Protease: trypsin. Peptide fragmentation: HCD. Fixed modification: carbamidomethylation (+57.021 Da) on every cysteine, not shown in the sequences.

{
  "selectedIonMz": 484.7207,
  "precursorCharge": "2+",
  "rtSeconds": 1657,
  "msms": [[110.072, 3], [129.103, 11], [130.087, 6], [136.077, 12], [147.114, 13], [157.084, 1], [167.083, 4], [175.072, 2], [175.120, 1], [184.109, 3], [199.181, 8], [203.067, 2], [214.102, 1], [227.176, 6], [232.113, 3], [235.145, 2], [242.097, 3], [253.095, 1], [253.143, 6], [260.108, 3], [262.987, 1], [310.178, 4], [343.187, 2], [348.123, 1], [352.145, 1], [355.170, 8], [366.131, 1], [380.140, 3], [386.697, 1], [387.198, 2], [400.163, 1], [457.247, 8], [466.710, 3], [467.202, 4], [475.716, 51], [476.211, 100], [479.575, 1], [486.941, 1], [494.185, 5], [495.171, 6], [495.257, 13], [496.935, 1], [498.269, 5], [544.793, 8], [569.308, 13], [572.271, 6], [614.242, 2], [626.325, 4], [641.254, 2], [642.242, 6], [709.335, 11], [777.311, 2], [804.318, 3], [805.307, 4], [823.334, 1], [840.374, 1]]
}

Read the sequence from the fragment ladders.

The precursor at m/z 484.7207 with charge 2+ has a neutral mass of 967.427 Da.

In the y series, reading runs from the C-terminus and begins at water plus a proton (19.018):
y1 147.114: +128.096 = K
y2 310.178: +163.064 = Y
y3 457.247: +147.069 = F
y4 572.271: +115.024 = D
y5 709.335: +137.064 = H
y6 840.374: +131.039 = M
From: last y ion; to: whole peptide (MH+); difference: 128.06 = Q

The peptide QMHDFYK is the match, with a theoretical mass of 967.422 Da.

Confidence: 99%
Peaks accounted for:
- H immonium, 110.072
- y1-H2O, 129.103
- y1-NH3, 130.087
- Y immonium, 136.077
- y1, 147.114
- a2, 232.113
- b2-H2O, 242.097
- int HD, 253.095
- b2, 260.108
- y2, 310.178
- y5^2, 355.170
- b3-NH3, 380.140
- int HDF, 400.163
- y3, 457.247
- prec-H2O^2, 475.716
- prec-NH3^2, 476.211
- b4-H2O, 494.185
- b4-NH3, 495.171
- y4, 572.271
- b5-H2O, 641.254
- b5-NH3, 642.242
- y5, 709.335
- b6-H2O, 804.318
- b6-NH3, 805.307
- y6, 840.374